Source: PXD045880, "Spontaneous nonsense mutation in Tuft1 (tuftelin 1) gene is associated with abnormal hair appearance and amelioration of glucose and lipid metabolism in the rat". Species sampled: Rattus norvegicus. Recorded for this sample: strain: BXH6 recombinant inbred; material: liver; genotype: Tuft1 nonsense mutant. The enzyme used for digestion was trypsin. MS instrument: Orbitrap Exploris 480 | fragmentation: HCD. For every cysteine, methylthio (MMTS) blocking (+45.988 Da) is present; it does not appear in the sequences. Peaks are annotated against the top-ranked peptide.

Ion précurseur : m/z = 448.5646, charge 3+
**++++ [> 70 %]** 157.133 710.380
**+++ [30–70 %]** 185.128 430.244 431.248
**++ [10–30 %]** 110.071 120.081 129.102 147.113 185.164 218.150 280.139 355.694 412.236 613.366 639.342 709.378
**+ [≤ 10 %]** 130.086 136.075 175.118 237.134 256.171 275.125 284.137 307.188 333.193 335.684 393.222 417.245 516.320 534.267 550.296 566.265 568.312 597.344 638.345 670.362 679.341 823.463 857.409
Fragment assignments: 147.113 y1 +K | 393.222 y3 +VM[+15.9949] | 857.409 y7 | 566.265 y9^2 +HH | 129.102 y1-H2O | 130.086 y1-NH3 | 534.267 y9-CH4SO^2 | 185.164 a2 | 110.071 imm(H) | 120.081 imm(F)
Putative peptide: IVHHTSFEVM[+15.9949]K
Confidence in the match: fairly confident, 90%
PTMs: oxidation on M10
Molecular formula: C60H94N16O17S
Matched intensity: 19%
Taxon: Rattus norvegicus
Neutral mass: 1342.672 Da
Order not fixed by the main ion series: I1-V2, T5-E8, V9-M10